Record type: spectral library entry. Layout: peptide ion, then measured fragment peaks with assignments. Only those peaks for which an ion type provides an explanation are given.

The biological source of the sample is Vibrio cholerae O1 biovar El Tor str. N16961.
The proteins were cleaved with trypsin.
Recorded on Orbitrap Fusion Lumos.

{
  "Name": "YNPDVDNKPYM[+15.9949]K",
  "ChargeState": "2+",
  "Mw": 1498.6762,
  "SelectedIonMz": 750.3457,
  "mzs": [129.103,130.086,136.076,147.113,185.092,212.103,213.087,230.151,243.146,250.119,261.087,278.114,294.148,312.156,327.131,408.158,427.182,457.209,473.167,473.755,490.192,490.266,505.753,531.267,536.256,541.226,554.264,563.267,572.236,579.793,589.260,602.788,603.284,611.792,636.811,660.300,668.816,669.319,682.361,718.347,732.404,741.834,796.402,847.435,893.417,894.415,911.429,946.500,1010.498,1061.526,1125.523,1158.579,1204.565,1205.558,1222.578],
  "intensities": [6,2,49,5,5,1,26,3,2,9,17,37,8,11,2,4,16,3,4,3,2,14,10,2,3,5,35,5,2,42,1,9,9,100,3,3,8,21,5,4,6,4,16,9,2,2,21,8,15,4,11,27,3,3,43],
  "assignment": ["y1-18","y1-17","immonium Y","y1","internal PD-28","internal NP","internal PD","y2-64","internal NK","a2","b2-17","b2","y2","internal PDV","internal NPD","internal PYM[+15.9949]","internal PDVD","y3","b4-17","y8-64^2","b4","y4-64","y8^2","y9-64^2","y4-18","internal PDVDN","y4","y9^2","b5-17","y10-64^2","b5","y10-18^2","y10-17^2","y10^2","y11-64^2","y11-17^2","y11^2","internal PDVDNK","y5","parent-64^2","y6-64","parent-17^2","y6","y7-64","y7-18","y7-18+i","y7","y8-64","y8","y9-64","y9","y10-64","y10-18","y10-17","y10"]
}
Conf.: 99%

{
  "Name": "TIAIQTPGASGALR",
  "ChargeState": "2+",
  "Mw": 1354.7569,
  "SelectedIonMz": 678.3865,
  "mzs": [101.071,175.119,187.144,197.129,215.139,216.097,226.119,242.150,256.128,286.175,470.247,479.262,631.346,728.403,829.452,939.500,940.484,957.513,1070.577,1141.626],
  "intensities": [21,50,50,17,57,10,10,22,13,55,9,8,14,100,41,10,10,48,11,19],
  "assignment": ["immonium Q","y1","a2","b2-18","b2","internal GAS","internal PGA","internal GAL","internal TPG","b3","y10-18^2","y10^2","y7","y8","y9","y10-18","y10-17","y10","y11","y12"]
}
Conf.: 99%

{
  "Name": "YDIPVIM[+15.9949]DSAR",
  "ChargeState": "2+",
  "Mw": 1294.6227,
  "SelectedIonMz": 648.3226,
  "mzs": [136.076,158.093,169.134,175.119,183.150,185.165,197.129,201.123,211.144,213.160,229.119,246.156,251.103,279.098,310.213,333.189,354.672,364.190,392.183,420.733,448.216,452.732,457.249,475.219,489.230,509.276,531.252,572.278,588.300,595.250,644.337,708.335,743.406,789.394,807.405,840.458,886.451,887.435,904.456,953.549,1017.544,1068.571,1132.568],
  "intensities": [15,1,24,8,2,2,20,7,3,1,4,1,18,52,5,11,3,1,3,8,6,71,2,2,2,7,6,2,2,14,18,36,10,2,15,88,2,3,100,3,4,3,3],
  "assignment": ["immonium Y","y1-17","internal PV-28","y1","internal IP-28","internal VI-28","internal PV","internal DI-28","internal IP","internal VI","internal DI","y2","a2","b2","internal IPV","y3","y6^2","a3","b3","y8-64^2","y4","y8^2","internal PVIM[+15.9949]","internal VIM[+15.9949]D","b4","y9^2","y5-64","internal PVIM[+15.9949]D","b5","y5","y6-64","y6","y7-64","y7-18","y7","y8-64","y8-18","y8-17","y8","y9-64","y9","y10-64","y10"]
}
Conf.: 90%

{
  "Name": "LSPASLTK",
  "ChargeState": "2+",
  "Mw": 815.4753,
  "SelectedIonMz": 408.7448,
  "mzs": [129.103,130.087,141.103,147.113,157.097,167.081,169.098,173.129,185.092,187.145,197.128,201.124,215.140,230.151,238.119,248.161,254.152,256.129,272.161,284.163,299.683,302.170,308.687,341.219,351.204,361.245,369.215,373.211,430.267,438.237,448.277,470.263,501.299,519.315,616.367,685.389,703.399],
  "intensities": [35,22,12,31,2,2,14,63,3,2,5,39,2,4,6,17,2,23,12,2,6,4,100,9,11,9,11,2,4,2,33,8,4,44,94,4,23],
  "assignment": ["y1-18","y1-17","internal PA-28","y1","internal SP-28","internal SP-18","internal PA","a2","internal SP","internal LT-28","internal LT-18","b2","internal LT","y2-18","internal SPA-18","y2","internal ASL-18","internal SPA","internal ASL","internal SLT-18","y6-18^2","internal SLT","y6^2","a4","b4-18","y3","b4","internal ASLT","y4-18","b5-18","y4","internal PASLT","y5-18","y5","y6","y7-18","y7"]
}
Conf.: 99%